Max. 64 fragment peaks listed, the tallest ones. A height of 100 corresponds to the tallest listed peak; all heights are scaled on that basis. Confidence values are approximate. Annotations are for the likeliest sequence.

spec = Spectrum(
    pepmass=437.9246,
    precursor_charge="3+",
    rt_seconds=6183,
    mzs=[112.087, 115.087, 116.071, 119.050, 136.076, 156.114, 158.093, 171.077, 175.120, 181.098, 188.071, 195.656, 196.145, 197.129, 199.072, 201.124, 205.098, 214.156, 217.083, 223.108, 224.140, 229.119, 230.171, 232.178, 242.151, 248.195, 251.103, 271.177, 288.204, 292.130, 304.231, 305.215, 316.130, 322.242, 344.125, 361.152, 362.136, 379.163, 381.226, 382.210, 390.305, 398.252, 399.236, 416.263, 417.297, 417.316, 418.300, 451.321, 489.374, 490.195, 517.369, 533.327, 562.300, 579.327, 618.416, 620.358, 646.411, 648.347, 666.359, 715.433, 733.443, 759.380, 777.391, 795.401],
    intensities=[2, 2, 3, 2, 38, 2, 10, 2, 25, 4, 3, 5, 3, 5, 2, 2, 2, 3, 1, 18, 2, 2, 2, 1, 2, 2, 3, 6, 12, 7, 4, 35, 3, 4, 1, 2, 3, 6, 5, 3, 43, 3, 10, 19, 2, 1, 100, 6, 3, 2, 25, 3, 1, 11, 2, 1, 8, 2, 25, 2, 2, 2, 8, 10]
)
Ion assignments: 418.300 b1 | 390.305 a1 | 136.076 Y immonium | 305.215 whole tag | 517.369 b2 | 666.359 y5 | 175.120 y1 | 416.263 y3 | 223.108 internal-SY-CO | 288.204 y2 | 579.327 y4 | 795.401 y6 | 158.093 y1-NH3 | 399.236 y3-NH3 | 777.391 y6-H2O | 646.411 b3 | 292.130 internal-YQ | 271.177 y2-NH3 | 379.163 internal-SYQ | 214.156 internal-QI-CO | 251.103 internal-SY | 489.374 a2 | 398.252 y3-H2O | 715.433 b4-H2O | 199.072 internal-ES-H2O | 361.152 internal-SYQ-H2O | 201.124 internal-VE-CO | 618.416 a3 | 229.119 internal-VE | 733.443 b4 | 648.347 y5-H2O | 112.087 R-NH3 immonium | 242.151 internal-QI | 562.300 y4-NH3 | 217.083 internal-ES
Proposed peptide: (+304.21)-IVESYQIR
Confidence: confident, 99%
Elemental formula: C53[13C]7H99N13[15N]2O17
Matched intensity: 85%
Cleavages seen: 7 of 7
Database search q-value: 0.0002
From protein: Contactin-1 (Cntn1, P12960)
Position in protein: 838-845
Taxon: Mus musculus
Stretches of unproven order: none

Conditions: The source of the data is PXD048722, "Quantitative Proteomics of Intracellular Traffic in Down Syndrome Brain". Organism of origin: Mus musculus. Experimental condition: strain: Ts65Dn x B6C3F1 offspring; material: cerebral cortex synaptic fraction; extract: Triton-insoluble synaptic fraction. Enzyme: trypsin. Acquired on Orbitrap Fusion.